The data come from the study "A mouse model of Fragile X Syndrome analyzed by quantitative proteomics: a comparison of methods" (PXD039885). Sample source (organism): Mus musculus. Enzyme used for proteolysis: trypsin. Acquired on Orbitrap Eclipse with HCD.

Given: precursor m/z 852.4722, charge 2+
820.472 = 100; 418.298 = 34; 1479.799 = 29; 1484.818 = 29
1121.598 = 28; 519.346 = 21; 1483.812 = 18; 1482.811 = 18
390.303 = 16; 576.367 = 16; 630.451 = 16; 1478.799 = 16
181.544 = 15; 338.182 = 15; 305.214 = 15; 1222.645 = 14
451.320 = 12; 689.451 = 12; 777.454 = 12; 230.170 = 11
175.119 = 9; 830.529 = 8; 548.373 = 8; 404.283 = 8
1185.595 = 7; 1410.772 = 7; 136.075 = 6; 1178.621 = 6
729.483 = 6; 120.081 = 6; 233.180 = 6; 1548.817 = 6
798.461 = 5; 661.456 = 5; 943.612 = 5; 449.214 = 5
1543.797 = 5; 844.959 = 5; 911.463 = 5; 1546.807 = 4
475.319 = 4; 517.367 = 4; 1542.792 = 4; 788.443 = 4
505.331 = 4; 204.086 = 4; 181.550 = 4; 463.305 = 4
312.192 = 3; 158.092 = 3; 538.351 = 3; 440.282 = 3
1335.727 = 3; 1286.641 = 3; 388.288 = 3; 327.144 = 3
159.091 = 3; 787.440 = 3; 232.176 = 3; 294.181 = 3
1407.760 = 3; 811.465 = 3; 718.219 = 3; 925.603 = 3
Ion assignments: 175.119 is y1 +R | 338.182 is y2 +Y | 1185.595 is y9 | 1286.641 is y10 +T | 418.298 is b1 +[+304.2071]-L | 519.346 is b2 +T | 729.483 is b4 +PI | 830.529 is b5 +T | 943.612 is b6 +I | 158.092 is y1-NH3 | 449.214 is y3-H2O | 911.463 is y7-CH4SO | 1121.598 is y9-CH4SO | 1222.645 is y10-CH4SO | 925.603 is b6-H2O | 390.303 is a1 | 820.472 is prec-CH4SO++ | 294.181 is int. TPI-H2O | 312.192 is int. TPI | 120.081 is F immonium | 136.075 is Y immonium | 305.214 is whole tag
Candidate: [+304.2071]-LTPITIFM[+15.9949]EYR
Match confidence: very high
Also possible: n/a
Chemical formula: C73[13C]7H127N15[15N]2O21S | Calculated monoisotopic mass: 1702.9289 Da | Mass error: +0.6 ppm | Matched intensity: 49% | Bond coverage: 7 of 10 | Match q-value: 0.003 | Protein: Integrin alpha-V (Itgav, P43406) | Taxon: Mus musculus | Observed mass: 1702.930 Da | Stretches of unproven order: P3-I4, F7-E9